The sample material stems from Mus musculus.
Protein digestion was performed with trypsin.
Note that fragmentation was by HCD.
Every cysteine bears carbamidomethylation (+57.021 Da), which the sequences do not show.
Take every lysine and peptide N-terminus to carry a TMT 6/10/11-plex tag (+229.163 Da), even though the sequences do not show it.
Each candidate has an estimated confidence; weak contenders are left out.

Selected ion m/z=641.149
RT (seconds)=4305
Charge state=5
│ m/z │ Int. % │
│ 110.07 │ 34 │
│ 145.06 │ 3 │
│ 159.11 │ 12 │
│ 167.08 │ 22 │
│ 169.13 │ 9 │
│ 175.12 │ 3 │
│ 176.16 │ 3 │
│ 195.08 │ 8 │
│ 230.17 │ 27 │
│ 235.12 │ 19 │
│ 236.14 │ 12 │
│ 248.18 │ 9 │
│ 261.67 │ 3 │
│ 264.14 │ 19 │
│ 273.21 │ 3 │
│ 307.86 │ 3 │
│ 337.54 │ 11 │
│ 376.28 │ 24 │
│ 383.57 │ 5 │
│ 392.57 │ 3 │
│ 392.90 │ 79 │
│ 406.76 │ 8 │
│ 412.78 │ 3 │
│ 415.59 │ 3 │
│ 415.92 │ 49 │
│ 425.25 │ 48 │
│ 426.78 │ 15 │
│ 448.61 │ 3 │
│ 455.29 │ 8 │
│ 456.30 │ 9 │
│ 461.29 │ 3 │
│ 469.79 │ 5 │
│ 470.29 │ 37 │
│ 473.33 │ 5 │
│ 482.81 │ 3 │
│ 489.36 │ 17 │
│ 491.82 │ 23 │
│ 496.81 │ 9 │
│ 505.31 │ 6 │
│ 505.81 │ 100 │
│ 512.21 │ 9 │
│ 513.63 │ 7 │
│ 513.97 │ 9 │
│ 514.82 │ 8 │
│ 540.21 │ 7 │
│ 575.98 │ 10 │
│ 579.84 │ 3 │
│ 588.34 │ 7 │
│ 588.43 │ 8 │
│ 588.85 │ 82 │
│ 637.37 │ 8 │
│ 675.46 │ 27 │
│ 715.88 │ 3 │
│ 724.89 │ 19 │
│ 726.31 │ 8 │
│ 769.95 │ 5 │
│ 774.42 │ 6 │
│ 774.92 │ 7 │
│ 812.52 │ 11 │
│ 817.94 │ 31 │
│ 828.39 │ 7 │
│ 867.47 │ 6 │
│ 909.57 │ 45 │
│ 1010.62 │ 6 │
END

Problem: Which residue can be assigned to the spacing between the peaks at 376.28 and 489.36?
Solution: With a residue mass of 113.08, leucine or isoleucine (L/I) matches the gap of 113.08.

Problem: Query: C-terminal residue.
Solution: K, lysine.

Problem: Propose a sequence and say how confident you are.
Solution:
1. QKHSAPS[+79.9663]PPVSVGSEEHPHSVLK (prob. 99%)

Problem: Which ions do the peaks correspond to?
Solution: immonium H 110.07 | GS internal 145.06 | cleaved tag 230.17 | HP internal 235.12 | b5+++ 337.54 | y1 376.28 | y8+++ 392.57 | y5++ 406.76 | b3++ 426.78 | y6++ 455.29 | b4-H2O++ 461.29 | b4++ 470.29 | y2 489.36 | b5-H2O++ 496.81 | b5++ 505.81 | y7-H2O++ 514.82 | y8++ 588.34 | y3 588.43 | b7-H3PO4++ 588.85 | b8-H3PO4++ 637.37 | y4 675.46 | y11-H2O++ 715.88 | y11++ 724.89 | y12++ 774.42 | y12++ isotope 774.92 | y5 812.52 | y13++ 817.94 | y14++ 867.47 | y6 909.57 | b5 1010.62

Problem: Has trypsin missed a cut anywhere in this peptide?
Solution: Missed sites: 1, after K2.

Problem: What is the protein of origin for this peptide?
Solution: Purine-rich element-binding protein gamma (Purg, Q8R4E6), residues 153 to 175.